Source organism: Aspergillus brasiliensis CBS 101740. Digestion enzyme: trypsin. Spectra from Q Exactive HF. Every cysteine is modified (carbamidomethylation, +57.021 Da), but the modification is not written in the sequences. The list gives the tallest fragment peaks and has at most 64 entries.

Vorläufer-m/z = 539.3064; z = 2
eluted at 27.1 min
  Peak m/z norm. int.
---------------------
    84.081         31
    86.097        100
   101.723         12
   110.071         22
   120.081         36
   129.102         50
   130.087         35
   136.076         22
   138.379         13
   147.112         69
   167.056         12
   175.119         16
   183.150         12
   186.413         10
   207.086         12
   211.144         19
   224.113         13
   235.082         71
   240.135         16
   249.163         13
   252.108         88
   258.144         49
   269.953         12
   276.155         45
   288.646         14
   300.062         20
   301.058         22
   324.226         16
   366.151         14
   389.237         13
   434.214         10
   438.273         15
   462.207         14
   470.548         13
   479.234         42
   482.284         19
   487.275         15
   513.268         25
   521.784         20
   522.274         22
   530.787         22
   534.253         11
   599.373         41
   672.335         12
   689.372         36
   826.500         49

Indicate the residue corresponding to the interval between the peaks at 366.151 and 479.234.
Gap of 113.083 observed, consistent with residue mass 113.084 for leucine or isoleucine (L/I).

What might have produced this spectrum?
NHGGIPLIEK
How sure: almost certain, 99%

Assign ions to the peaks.
84.081	imm. K-NH3
86.097	imm. L/I
110.071	imm. H
129.102	y1-H2O
130.087	y1-NH3
147.112	y1
183.150	int. IP-CO
211.144	int. IP
224.113	a2
235.082	b2-NH3
252.108	b2
258.144	y2-H2O
276.155	y2
288.646	b6(2+)
324.226	int. IPL
366.151	b4
389.237	y3
462.207	b5-NH3
479.234	b5
482.284	y9(2+)
530.787	prec-NH3(2+)
599.373	y5
689.372	b7
826.500	y8

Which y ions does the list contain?
y1, y2, y3, y5, y8 and y9.

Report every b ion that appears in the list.
b2, b4, b5, b6 and b7.